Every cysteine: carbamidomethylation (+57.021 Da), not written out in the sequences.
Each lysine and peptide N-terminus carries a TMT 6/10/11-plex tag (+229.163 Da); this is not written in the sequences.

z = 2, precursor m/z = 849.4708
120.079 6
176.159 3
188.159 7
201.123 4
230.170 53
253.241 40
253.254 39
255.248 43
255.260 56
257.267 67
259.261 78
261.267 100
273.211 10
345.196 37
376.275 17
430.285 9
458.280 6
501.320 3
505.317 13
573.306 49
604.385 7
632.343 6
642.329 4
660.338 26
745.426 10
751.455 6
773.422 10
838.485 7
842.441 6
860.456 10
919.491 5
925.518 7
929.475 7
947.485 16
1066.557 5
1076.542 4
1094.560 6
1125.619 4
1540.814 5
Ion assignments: 120.079: F immonium | 230.170: whole tag | 345.196: b1+ | 376.275: y1+ | 430.285: a2+ | 458.280: b2+ | 505.317: y2+ | 573.306: b3+ | 604.385: y3+ | 632.343: a4+ | 642.329: b4-H2O+ | 660.338: b4+ | 745.426: a5+ | 751.455: y4+ | 773.422: b5+ | 838.485: y5+ | 842.441: b6-H2O+ | 860.456: b6+ | 919.491: a7+ | 925.518: y6+ | 929.475: b7-H2O+ | 947.485: b7+ | 1066.557: a8+ | 1076.542: b8-H2O+ | 1094.560: b8+
Best candidate: DLDSLSSFVEK (confidence 99%)
Modifications: only the fixed ones
Formula: C70[13C]8H126N14[15N]2O25
Calculated mass: 1696.9289 Da
Mass error: -1.1 ppm
Explained intensity: 42%
Protein: Thioredoxin domain-containing protein 5 (MGAL_10B041593, A0A8B6BT38)
Position in protein: 496-506
Organism: Mytilus galloprovincialis
Observed mass: 1696.927 Da
Order not shown by the fragments: none

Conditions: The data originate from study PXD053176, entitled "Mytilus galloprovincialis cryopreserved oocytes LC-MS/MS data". Taxonomy: Mytilus galloprovincialis. Sample conditions: material: oocytes; multiplexed conditions: seawater control, DMSO 1.5 M, ethylene glycol 1.5 M, each cryoprotectant with flash freezing or monitored slow freezing; fraction: 5. Peptides were generated by digestion with trypsin. Mass spectrometer used: LTQ Orbitrap Elite.